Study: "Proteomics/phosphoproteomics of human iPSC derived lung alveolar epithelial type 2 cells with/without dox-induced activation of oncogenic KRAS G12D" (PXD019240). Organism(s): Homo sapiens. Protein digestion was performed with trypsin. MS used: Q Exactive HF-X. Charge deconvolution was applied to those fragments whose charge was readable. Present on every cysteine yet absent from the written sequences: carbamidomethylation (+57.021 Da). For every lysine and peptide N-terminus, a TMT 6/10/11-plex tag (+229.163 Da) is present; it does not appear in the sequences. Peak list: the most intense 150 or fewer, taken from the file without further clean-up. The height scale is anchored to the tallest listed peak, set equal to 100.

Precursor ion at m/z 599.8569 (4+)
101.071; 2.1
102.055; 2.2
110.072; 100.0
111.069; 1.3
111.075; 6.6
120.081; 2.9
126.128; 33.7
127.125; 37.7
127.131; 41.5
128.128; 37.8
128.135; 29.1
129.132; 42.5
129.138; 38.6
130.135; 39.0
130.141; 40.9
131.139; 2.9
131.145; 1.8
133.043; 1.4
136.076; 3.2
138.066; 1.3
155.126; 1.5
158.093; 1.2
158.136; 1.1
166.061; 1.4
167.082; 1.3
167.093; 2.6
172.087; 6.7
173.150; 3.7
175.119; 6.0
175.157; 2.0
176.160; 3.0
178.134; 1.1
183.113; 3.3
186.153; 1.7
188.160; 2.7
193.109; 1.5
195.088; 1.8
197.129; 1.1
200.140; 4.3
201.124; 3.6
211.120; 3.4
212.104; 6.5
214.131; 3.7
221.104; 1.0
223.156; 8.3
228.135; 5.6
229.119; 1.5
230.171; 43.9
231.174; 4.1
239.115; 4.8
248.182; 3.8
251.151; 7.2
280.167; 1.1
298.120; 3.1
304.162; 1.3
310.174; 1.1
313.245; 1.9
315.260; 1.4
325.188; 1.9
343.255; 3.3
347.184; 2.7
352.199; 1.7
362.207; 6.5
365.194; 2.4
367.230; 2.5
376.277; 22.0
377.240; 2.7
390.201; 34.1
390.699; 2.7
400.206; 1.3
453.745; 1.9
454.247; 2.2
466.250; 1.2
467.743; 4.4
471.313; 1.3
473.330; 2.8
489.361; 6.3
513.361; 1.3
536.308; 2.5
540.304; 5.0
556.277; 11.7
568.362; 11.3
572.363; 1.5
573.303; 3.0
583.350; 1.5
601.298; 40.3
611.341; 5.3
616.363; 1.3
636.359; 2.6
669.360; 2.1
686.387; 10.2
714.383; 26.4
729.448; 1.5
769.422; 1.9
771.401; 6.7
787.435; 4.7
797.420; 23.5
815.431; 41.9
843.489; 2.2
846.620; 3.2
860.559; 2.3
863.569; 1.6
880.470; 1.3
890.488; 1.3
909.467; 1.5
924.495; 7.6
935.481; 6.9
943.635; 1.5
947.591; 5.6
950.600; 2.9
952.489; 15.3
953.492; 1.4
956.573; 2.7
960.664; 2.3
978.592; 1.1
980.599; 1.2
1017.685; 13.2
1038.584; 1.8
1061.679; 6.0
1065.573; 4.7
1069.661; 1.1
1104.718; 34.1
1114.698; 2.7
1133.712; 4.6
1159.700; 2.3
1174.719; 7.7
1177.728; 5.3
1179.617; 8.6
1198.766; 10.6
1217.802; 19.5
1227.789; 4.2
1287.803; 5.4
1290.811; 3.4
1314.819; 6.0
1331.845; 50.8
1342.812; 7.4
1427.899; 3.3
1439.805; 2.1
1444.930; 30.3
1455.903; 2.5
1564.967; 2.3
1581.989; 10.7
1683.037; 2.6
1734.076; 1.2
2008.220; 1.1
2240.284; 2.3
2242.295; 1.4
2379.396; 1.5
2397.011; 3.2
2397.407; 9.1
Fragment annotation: {"110.072": "immonium H", "111.075": "immonium H+i", "126.128": "reporter", "127.125": "reporter", "127.131": "reporter", "128.128": "reporter", "128.135": "reporter", "129.132": "reporter", "129.138": "reporter", "130.135": "reporter", "130.141": "reporter", "131.139": "reporter", "131.145": "reporter", "133.043": "immonium C(cam)", "183.113": "internal-LS-18", "200.140": "internal-NL-28", "201.124": "internal-LS", "211.120": "internal-TH-28", "212.104": "internal-PN", "221.104": "internal-TH-18", "223.156": "internal-HL-28", "228.135": "internal-NL", "230.171": "intact tag", "231.174": "intact tag+i", "239.115": "internal-TH", "251.151": "internal-HL", "325.188": "internal-PNL", "352.199": "internal-LTH", "362.207": "a1", "365.194": "internal-HLN", "376.277": "y1", "390.201": "b1", "467.743": "b6-18(2+)", "489.361": "y2", "573.303": "a3", "616.363": "internal-SGNK", "686.387": "a4", "714.383": "b4", "787.435": "a5", "797.420": "b5-18", "815.431": "b5", "846.620": "y3", "924.495": "a6", "943.635": "y4-17", "952.489": "b6", "953.492": "b6+i", "960.664": "y4", "1017.685": "y5", "1065.573": "b7", "1104.718": "y6", "1179.617": "b8", "1217.802": "y7", "1314.819": "y8-17", "1331.845": "y8", "1427.899": "y9-17", "1444.930": "y9", "1564.967": "y10-17", "1581.989": "y10", "1683.037": "y11"}
Candidate sequences:
1. CPNLTHLNLSGNKIK: 99%
Modified residues: only the fixed ones
Formula: C97[13C]12H185N26[15N]3O28S
Mass error: +0.3 ppm
Explained intensity: 76%
From protein: Acidic leucine-rich nuclear phosphoprotein 32 family member A (ANP32A, P39687)
Observed mass: 2395.398 Da
Order not fixed by the main ion series: P2-L4